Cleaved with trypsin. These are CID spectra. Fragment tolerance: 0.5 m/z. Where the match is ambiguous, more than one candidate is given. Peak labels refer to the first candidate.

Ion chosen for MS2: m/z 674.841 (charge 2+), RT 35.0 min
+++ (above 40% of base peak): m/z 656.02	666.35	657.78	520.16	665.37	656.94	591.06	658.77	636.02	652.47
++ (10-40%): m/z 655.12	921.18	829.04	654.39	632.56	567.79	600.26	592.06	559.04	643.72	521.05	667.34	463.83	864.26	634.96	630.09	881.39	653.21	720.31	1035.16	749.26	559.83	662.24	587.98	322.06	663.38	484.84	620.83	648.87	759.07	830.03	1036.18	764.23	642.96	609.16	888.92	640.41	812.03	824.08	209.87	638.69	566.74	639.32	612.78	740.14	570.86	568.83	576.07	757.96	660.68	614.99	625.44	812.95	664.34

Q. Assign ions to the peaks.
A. y4 520.16 | y5 +A 591.06 | y6 +A 662.24 | y7 +S 749.26 | y8 +D 864.26 | y9 +G 921.18 | y10 +N 1035.16 | y11^2+ +V 567.79 | b5 484.84 | b8 +DSA 757.96 | b9 +A 829.04 | b8-H2O 740.14 | p-H2O^2+ 665.37 | y4 13C 521.05 | b9 13C 830.03 | y10 13C 1036.18

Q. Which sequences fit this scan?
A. VDVNGDSAAPIYK, 0.99

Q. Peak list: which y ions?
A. y4, y5, y6, y7, y8, y9, y10 and y11.

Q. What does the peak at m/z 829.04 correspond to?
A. At m/z 829.04: b9, corresponding to the first 9 residues (VDVNGDSAA), charge 1+.

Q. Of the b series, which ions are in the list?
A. b5, b8 and b9.

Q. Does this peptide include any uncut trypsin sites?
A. Zero.